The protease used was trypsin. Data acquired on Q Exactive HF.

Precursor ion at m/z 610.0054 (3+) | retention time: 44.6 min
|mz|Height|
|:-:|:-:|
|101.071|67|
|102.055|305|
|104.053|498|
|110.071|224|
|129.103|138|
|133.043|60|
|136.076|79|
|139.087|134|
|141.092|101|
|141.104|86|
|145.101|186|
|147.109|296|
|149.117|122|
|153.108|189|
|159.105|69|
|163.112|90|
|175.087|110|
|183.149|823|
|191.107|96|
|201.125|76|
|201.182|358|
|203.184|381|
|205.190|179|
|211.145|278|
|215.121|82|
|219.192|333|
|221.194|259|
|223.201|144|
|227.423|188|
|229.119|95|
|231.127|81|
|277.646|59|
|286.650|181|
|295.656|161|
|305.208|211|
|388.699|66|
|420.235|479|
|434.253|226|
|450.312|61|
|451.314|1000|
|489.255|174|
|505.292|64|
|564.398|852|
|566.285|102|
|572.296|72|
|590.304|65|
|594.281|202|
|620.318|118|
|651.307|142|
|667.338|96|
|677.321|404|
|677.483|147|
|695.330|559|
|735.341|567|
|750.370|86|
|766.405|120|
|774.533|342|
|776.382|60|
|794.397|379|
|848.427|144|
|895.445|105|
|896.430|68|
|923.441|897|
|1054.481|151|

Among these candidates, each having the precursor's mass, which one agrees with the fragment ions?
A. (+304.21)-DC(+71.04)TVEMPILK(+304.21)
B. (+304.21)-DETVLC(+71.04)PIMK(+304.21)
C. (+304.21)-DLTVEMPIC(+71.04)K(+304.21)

A, namely (+304.21)-DC(+71.04)TVEMPILK(+304.21). Matched b and y ion counts: 10 for A, 2 for B and 2 for C.

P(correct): 90%
Assignments: 102.06 = immonium E, 104.05 = immonium M, 183.15 = internal PI-CO, 211.15 = internal PI, 305.21 = intact tag, 420.24 = b1, 451.31 = y1, 564.40 = y2, 566.29 = a2, 594.28 = b2, 667.34 = a3, 677.32 = b3-H2O, 677.48 = y3, 695.33 = b3, 766.41 = a4, 774.53 = y4, 776.38 = b4-H2O, 794.40 = b4, 895.45 = a5, 923.44 = b5, 1054.48 = b6